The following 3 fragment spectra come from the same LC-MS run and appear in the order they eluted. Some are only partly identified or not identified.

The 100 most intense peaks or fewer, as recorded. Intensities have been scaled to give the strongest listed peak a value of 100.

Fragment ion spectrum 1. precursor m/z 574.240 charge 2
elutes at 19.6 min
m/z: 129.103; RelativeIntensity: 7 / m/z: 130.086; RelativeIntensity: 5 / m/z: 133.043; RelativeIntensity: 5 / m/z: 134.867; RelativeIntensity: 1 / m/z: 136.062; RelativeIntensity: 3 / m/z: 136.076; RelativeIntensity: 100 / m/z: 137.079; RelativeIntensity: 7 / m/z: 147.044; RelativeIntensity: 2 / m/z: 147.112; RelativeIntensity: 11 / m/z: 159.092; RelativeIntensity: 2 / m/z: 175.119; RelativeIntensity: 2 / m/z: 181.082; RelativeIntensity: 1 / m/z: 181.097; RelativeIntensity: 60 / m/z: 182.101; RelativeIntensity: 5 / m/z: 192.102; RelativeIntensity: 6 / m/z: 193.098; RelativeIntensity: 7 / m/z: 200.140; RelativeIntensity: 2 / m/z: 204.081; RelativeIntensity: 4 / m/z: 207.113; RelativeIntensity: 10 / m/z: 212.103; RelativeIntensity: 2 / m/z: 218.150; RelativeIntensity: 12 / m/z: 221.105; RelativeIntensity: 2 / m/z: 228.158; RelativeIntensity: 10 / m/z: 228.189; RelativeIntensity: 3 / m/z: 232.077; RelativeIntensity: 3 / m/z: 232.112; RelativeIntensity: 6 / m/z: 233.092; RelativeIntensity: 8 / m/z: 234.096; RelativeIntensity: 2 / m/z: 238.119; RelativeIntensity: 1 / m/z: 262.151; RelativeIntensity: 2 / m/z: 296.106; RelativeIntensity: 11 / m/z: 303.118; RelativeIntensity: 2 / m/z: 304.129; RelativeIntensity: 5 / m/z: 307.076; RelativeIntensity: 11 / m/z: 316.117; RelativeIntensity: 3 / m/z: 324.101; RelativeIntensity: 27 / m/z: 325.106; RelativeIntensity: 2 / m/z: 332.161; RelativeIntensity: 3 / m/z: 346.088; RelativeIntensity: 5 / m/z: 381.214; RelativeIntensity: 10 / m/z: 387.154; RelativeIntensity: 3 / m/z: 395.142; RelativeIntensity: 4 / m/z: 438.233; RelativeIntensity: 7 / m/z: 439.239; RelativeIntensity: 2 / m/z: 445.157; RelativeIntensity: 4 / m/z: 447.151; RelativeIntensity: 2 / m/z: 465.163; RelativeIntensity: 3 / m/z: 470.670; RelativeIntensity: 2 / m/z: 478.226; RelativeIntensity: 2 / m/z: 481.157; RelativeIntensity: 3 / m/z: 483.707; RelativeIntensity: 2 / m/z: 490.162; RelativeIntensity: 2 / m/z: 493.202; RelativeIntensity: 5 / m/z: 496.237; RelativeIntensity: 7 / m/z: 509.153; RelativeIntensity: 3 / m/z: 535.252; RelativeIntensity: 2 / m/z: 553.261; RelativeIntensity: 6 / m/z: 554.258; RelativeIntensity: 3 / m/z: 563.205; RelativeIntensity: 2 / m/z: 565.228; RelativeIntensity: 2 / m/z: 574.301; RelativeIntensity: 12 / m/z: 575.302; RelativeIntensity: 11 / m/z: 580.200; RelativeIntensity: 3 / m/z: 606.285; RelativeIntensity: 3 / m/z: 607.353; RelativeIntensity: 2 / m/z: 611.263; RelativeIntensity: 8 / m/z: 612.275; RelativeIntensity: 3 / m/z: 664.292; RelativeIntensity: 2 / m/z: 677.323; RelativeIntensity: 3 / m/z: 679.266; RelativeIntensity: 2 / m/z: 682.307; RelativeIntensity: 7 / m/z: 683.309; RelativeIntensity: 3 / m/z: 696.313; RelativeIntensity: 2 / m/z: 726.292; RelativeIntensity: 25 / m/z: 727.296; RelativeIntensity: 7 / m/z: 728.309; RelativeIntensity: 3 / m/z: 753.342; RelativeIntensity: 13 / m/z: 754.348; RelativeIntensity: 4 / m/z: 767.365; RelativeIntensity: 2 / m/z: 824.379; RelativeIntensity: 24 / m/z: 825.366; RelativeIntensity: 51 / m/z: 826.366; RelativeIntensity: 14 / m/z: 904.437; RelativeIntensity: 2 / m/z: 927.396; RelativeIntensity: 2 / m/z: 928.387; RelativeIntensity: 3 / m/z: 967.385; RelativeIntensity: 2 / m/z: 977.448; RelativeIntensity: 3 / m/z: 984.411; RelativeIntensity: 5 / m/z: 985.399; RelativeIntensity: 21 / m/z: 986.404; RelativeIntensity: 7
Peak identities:
ion	m/z
y1	147.112
y2	218.150
y3	381.214
y4	553.261
y5	682.307
y6	753.342
y7	824.379
y8	984.411
b2	324.101
b3	395.142
y1-H2O	129.103
y1-NH3	130.086
y2-H2O	200.140
y4-H2O	535.252
y5-H2O	664.292
y8-NH3	967.385
y8-H2O^2	483.707
a2	296.106
internal C[Carbamidomethyl]A-CO	204.081
internal C[Carbamidomethyl]A	232.077
internal ED[Carbamidomethyl]Y-H2O	447.151
internal ED[Carbamidomethyl]Y	465.163
Imm-C(cam)	133.043
Imm-Y	136.076
Imm-Y+i	137.079
b2+i	325.106
y5+i	683.309
y6+i	754.348
Sequences that fit:
#1 YC[Carbamidomethyl]AAED[Carbamidomethyl]YAK, 0.50
#2 YC[Carbamidomethyl]AAE[Carbamidomethyl]DYAK, 0.20
The peaks do not settle the modification site.

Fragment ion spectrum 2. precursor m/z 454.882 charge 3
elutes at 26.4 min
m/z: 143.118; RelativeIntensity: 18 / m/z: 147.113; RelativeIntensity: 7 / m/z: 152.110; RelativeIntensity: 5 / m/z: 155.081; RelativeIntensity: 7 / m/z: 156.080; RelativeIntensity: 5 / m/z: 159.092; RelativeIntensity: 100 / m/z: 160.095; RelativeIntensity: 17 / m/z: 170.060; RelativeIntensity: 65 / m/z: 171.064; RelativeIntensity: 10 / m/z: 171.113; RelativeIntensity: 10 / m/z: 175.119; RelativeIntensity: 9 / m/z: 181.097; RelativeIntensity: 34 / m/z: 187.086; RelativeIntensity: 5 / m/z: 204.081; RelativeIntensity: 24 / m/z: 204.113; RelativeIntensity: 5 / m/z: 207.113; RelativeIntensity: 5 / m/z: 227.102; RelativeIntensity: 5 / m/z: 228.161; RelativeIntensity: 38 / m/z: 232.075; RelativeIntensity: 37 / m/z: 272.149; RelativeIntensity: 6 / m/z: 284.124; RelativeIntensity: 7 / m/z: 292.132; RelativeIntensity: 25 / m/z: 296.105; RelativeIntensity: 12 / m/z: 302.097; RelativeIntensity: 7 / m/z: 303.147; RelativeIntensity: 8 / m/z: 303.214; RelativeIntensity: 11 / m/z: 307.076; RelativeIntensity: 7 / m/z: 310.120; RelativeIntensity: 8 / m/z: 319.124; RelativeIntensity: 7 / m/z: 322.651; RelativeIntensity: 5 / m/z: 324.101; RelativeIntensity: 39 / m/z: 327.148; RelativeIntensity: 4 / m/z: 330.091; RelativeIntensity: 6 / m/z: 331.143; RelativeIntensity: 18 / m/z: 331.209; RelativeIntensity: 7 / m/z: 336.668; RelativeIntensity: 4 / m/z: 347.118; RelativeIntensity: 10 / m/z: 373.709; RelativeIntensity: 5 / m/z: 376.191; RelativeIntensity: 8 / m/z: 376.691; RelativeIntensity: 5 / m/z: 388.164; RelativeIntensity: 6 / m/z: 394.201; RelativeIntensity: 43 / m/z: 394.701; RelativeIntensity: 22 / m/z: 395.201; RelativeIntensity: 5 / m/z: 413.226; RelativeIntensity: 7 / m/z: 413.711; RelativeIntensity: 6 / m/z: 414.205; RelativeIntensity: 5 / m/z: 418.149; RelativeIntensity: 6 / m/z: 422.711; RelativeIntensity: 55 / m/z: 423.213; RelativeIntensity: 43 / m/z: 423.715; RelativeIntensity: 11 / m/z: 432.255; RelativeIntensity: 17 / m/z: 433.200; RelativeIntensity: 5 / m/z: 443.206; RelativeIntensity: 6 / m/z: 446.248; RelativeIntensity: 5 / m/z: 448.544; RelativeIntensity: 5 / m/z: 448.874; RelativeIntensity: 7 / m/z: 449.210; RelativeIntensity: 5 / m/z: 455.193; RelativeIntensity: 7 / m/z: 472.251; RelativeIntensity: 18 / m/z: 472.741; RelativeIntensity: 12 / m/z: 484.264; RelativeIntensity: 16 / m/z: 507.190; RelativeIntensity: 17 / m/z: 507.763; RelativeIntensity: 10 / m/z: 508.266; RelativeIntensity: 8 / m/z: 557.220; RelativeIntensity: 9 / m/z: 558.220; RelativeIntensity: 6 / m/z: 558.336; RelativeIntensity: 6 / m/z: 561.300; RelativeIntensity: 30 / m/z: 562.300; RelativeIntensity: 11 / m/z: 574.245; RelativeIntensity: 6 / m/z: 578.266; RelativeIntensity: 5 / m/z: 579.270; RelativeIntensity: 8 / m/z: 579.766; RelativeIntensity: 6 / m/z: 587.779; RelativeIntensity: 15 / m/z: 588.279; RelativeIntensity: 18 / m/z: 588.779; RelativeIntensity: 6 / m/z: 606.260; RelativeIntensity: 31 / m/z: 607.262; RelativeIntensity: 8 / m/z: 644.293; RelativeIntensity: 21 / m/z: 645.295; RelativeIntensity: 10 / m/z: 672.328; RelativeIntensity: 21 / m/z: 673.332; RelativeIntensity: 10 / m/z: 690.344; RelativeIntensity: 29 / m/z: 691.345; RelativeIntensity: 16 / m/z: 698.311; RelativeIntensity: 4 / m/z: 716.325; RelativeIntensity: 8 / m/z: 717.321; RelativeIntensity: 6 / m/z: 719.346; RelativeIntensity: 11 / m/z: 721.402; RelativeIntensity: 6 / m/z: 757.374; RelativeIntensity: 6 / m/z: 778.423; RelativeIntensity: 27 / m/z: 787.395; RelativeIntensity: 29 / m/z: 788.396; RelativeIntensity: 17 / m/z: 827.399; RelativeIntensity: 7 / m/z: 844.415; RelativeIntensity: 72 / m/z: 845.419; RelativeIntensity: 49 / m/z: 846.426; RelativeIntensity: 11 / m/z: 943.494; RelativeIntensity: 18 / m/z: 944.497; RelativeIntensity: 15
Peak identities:
ion	m/z
y1	175.119
y3	413.226
y3^2	207.113
y4	484.264
y5	644.293
y5^2	322.651
y6	757.374
b4	507.190
b5	606.260
b6	719.346
a5	578.266
a6	691.345
prec-H2O^3	448.874
prec-H2O^3+i	449.210
b5+i	607.262
y5+i	645.295
Sequences that fit:
#1 M[Oxidation]T[Dehydrated]EFVLC[Carbamidomethyl]ATHR, 0.25
#2 M[Oxidation]TE[Dehydrated]FVLC[Carbamidomethyl]ATHR, 0.15
The peaks do not settle the modification site.

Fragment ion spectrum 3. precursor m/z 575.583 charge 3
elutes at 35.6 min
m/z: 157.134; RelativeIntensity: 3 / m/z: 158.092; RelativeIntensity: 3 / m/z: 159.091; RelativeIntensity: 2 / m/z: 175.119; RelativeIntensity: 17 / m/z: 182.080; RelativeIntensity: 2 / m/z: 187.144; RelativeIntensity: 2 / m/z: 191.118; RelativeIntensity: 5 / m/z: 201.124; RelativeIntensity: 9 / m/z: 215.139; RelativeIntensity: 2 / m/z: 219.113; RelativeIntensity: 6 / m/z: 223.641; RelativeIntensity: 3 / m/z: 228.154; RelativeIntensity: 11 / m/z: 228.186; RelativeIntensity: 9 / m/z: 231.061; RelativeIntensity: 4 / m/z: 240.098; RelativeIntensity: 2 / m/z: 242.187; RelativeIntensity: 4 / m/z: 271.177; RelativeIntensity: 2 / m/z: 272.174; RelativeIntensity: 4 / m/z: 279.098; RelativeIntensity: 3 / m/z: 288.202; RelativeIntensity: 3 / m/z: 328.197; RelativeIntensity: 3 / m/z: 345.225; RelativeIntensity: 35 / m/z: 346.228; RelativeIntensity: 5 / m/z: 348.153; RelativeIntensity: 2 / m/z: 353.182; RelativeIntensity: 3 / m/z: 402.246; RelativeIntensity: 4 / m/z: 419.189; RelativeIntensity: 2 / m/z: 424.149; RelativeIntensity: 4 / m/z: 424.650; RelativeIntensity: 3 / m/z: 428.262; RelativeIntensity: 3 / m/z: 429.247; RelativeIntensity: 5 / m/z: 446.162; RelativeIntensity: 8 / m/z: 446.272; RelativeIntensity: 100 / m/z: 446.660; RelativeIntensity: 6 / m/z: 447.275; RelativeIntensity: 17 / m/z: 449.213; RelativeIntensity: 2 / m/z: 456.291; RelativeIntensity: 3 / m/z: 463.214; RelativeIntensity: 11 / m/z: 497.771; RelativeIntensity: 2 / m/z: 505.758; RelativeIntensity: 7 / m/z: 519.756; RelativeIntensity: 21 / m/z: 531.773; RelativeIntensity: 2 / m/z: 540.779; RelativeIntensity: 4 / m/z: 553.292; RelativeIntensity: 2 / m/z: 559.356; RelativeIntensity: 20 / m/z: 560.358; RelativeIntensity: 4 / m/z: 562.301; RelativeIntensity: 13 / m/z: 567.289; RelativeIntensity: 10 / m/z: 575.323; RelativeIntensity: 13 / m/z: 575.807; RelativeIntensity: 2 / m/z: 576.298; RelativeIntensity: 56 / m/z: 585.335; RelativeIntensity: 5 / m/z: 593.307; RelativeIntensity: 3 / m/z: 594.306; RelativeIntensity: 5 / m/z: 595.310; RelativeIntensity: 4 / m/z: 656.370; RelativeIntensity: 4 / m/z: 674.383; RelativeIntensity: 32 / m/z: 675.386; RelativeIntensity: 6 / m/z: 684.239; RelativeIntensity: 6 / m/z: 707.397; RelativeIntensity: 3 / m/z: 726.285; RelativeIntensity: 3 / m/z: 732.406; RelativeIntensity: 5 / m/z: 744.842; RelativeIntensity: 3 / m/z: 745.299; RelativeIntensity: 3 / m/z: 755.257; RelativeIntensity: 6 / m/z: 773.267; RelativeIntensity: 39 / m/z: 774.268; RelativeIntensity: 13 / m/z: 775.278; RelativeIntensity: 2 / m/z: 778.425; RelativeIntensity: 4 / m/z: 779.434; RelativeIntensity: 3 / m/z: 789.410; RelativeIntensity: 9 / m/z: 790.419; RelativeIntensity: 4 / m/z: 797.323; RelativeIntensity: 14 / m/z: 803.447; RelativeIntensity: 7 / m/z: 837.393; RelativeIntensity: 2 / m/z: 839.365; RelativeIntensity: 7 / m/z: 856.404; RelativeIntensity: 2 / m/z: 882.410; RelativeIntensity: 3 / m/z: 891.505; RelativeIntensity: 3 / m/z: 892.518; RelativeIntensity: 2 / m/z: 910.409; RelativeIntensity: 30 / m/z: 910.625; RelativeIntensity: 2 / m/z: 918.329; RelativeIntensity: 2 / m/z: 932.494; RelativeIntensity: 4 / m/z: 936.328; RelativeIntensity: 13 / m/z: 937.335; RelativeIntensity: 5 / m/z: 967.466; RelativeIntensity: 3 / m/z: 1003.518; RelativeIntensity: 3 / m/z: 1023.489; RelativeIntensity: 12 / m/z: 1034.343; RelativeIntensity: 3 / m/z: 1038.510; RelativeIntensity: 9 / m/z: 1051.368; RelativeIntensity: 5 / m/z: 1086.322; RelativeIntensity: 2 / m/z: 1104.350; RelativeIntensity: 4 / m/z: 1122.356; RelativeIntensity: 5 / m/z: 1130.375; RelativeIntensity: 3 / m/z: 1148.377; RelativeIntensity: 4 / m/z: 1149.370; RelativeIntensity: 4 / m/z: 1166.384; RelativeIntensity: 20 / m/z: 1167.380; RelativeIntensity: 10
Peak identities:
ion	m/z
y1	175.119
y2	288.202
y3	345.225
y4	446.272
y4^2	223.641
y5	559.356
y6	674.383
y7	789.410
b7	773.267
b8	936.328
b9	1051.368
b10	1166.384
y1-NH3	158.092
y2-NH3	271.177
y3-NH3	328.197
y4-H2O	428.262
y4-NH3	429.247
y6-H2O	656.370
b7-H2O	755.257
b8-H2O	918.329
b10-H2O	1148.377
internal IT-CO	187.144
internal IT	215.139
internal DD	231.061
internal YD	279.098
y3+i	346.228
y4+i	447.275
y5+i	560.358
y6+i	675.386
b7+i	774.268
y7+i	790.419
b8+i	937.335
b10-H2O+i	1149.370
b10+i	1167.380
Sequences that fit:
#1 FSTSPDNYDDITGIR with an aluminium ion in place of three protons (+23.958 Da) (unlocalised), 0.90
Organism: Equus caballus

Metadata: Material from Equus caballus was analysed. Paired proteomic comparison of seminal plasma and spermatozoa fractions obtained from the same ejaculates of adult stallions. The aim is to compare abundance-based functional specialization between the two semen compartments. Conditions of this sample: material: spermatozoa (semen pellet). Peptides were produced with trypsin as the protease. Measured on Q Exactive HF (HCD).